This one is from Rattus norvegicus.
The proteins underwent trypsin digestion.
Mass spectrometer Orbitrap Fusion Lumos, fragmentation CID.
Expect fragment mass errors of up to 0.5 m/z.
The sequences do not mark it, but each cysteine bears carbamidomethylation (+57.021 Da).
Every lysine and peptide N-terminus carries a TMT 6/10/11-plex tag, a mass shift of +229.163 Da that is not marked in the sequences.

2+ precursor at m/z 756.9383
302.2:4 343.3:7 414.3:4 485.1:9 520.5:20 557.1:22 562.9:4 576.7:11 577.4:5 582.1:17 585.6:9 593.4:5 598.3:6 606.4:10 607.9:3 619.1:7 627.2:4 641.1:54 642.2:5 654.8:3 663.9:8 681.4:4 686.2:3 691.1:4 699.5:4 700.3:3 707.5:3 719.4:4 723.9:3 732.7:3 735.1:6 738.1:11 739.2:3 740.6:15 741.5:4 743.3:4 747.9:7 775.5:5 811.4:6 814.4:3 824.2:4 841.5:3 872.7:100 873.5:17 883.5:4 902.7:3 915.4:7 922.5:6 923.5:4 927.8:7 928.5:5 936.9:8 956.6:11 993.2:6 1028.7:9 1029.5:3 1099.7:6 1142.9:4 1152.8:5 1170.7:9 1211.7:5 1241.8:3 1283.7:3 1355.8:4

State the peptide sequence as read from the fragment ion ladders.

The neutral mass is 1511.862 Da for the 2+ precursor at m/z 756.9383.

y ladder, read from the C-terminal end, beginning with water plus a proton (19.018):
y2 302.2: +283.2 = a gap, perhaps P + W
y? 743.3: +441.1 = an unassigned stretch
y? 814.4: +71.1 = A
y? 915.4: +101.0 = T
y? 1028.7: +113.3 = L/I
y? 1099.7: +71.0 = A
y? 1170.7: +71.0 = A
Delta mass, final y ion to intact peptide (MH+): 342.2 = L/I with the terminal +229.16

b-ion ladder, read starting at the N-terminus, from a single proton (1.007):
b1 343.3: +342.3 = L/I with the terminal +229.16
b2 414.3: +71.0 = A
b3 485.1: +70.8 = A
b4 598.3: +113.2 = L/I
b5 699.5: +101.2 = T
b7 841.5: +142.0 = a gap consistent with A + A
b8 956.6: +115.1 = D
b10 1211.7: +255.1 = a gap, perhaps R + V
Last b -> MH+ - H2O (whole peptide): 283.2 = a gap, perhaps P + W

Between the cleavages of b 841.5 and y 743.3, by the precursor mass: 70.9 = A

The steps fix LAALTAAD[255.1 Da][283.2 Da], where a mass stands for residues that they leave open. I and L are not distinguished.

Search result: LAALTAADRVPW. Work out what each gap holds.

RV weighs 255.170, for the gap of 255.1.
PW weighs 283.132, for the gap of 283.2.
Its calculated mass is 1511.866 Da, and the precursor gives 1511.862.

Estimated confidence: 99%
Fragment assignments:
y4 or b9 2+: 557.1
y11-H2O 2+: 576.7
b8: 956.6
b10 2+: 606.4
b3: 485.1
y9: 1028.7
y11: 1170.7
p-H2O 2+: 747.9
y8: 915.4
b1: 343.3
b4: 598.3
y10: 1099.7
a8: 928.5
b10: 1211.7
y6: 743.3
y2: 302.2
b5-H2O: 681.4
b5: 699.5
b2: 414.3
y7: 814.4
b7: 841.5